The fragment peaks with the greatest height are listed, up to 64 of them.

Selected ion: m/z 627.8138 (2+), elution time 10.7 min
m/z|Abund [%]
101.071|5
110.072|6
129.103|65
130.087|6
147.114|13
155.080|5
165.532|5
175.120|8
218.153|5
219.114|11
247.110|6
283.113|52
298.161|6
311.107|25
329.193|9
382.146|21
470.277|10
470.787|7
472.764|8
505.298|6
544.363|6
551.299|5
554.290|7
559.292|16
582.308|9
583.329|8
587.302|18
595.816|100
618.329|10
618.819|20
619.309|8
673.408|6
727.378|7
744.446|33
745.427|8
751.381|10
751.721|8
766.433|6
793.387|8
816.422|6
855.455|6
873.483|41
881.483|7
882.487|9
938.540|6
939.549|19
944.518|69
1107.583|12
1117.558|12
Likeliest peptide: M(+15.99)YAEAERLGAK (0.99)
Formula: C53H87N15O18S
Theoretical neutral mass: 1253.6074 Da
Precursor error: +4.5 ppm
Matched intensity: 68%
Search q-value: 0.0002
Precursor neutral mass: 1253.613 Da
Residues whose order the peaks leave open: R7-G9
Peak identities: y1-H2O+ at 129.103; y1-NH3+ at 130.087; y1+ at 147.114; y2+ at 218.153; b2-CH4SO+ at 247.110; a2+ at 283.113; b2+ at 311.107; b3+ at 382.146; int. AERL at 470.277; y9++ at 472.764; y5+ at 544.363; y10++ at 554.290; parent-CH4SO++ at 595.816; parent-H2O++ at 618.819; parent-NH3++ at 619.309; y6+ at 673.408; y7+ at 744.446; y8-H2O+ at 855.455; y8+ at 873.483; y9+ at 944.518; y10+ at 1107.583

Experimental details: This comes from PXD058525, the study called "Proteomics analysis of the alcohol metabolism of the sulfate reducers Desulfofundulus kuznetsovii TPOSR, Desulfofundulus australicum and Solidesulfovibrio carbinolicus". Sample conditions: material: cells; genotype: wild type; treatment: electron donor: ethanol; dose: 20 mM; medium: sulfate basal medium with cobalt and vitamin B12; time: mid-exponential phase. The proteins had been digested by trypsin. Spectra were recorded on Orbitrap Exploris 480 using HCD fragmentation.